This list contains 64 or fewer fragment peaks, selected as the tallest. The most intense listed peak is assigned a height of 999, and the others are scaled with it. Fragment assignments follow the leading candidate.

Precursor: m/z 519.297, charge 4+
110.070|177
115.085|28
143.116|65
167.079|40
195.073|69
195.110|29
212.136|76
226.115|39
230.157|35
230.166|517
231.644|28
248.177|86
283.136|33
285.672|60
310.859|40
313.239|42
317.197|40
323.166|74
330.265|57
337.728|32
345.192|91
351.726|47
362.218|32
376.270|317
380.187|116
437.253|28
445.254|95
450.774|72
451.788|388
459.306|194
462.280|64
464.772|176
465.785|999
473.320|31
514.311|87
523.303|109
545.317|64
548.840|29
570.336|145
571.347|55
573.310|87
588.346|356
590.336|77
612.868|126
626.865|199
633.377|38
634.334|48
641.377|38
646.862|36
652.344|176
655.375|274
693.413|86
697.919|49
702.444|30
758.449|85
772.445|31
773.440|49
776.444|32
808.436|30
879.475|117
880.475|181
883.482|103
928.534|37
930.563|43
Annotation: 230.17 cleaved tag; 283.14 int PQG; 317.20 b1; 323.17 int PPQ; 376.27 y1; 380.19 int PPQG; 445.25 b2; 459.31 y2-CH4SO; 465.79 b4(2+); 514.31 b5(2+); 523.30 y2; 545.32 a3; 573.31 b3; 588.35 y3-CH4SO; 626.87 b7(2+); 634.33 y3-H2O; 646.86 b8-NH3(2+); 652.34 y3; 655.38 b8(2+); 758.45 y5-CH4SO; 776.44 b10(2+); 930.56 b4
Proposed peptides:
  [+229.1629]-SQQK[+229.1629]PPQGIEM[+15.9949]K[+229.1629] [0.99]
Modified residues: a TMT 6/10/11-plex tag on the N-terminus, a TMT 6/10/11-plex tag on K4, oxidation on M11 and a TMT 6/10/11-plex tag on K12
Calculated mass: 2073.1861 Da
Explained intensity: 57%
Backbone bonds with an ion: 10 of 11
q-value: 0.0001
Protein: Phosphoacetylglucosamine mutase (Pgm3, Q9CYR6)
Position in protein: 256-267
Precursor neutral mass: 2073.159 Da

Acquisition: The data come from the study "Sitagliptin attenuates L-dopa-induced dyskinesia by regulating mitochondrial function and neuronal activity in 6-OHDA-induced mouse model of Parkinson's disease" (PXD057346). Derived from Mus musculus. Sample details: run type: fraction series; material: striatum; mixed conditions: vehicle + L-dopa and sitagliptin + L-dopa; fraction: fraction 01. enzyme=trypsin. Acquisition: HCD on Orbitrap Exploris 240.